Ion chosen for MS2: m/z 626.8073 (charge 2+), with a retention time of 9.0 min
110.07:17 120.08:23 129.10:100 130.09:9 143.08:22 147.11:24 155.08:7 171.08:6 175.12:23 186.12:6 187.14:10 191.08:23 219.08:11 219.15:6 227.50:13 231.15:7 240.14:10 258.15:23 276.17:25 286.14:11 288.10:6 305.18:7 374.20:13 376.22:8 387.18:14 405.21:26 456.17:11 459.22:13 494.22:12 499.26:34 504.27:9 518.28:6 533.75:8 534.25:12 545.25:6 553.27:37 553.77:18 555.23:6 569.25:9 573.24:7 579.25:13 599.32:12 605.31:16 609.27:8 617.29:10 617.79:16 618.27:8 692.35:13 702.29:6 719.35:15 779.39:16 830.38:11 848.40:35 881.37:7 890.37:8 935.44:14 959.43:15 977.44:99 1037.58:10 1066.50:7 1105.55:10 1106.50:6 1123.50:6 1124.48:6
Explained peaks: 147.11 -> y1 +K, 504.27 -> y4 +VEE, 605.31 -> y5 +T, 719.35 -> y6 +N, 848.40 -> y7 +E, 1105.55 -> y9 +KE, 553.27 -> y9++, 276.17 -> b2 +FK, 405.21 -> b3 +E, 534.25 -> b4 +E, 977.44 -> b8, 1106.50 -> b9 +E, 129.10 -> y1-H2O, 130.09 -> y1-NH3, 258.15 -> y2-H2O, 387.18 -> y3-H2O, 830.38 -> y7-H2O, 959.43 -> b8-H2O, 120.08 -> immonium F
Suggested sequence: FKEENTVEEK, probability 99%
Elemental formula: C54H85N13O21; Bond coverage: 8 of 9; Neutral mass: 1251.600 Da; Order not fixed by the main ion series: V7-E8

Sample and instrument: Species sampled: Bos taurus. The sample: strain: Holstein; material: rumen epithelium. Proteolysis was carried out with trypsin. Acquisition details: instrument Q Exactive HF, fragmentation HCD.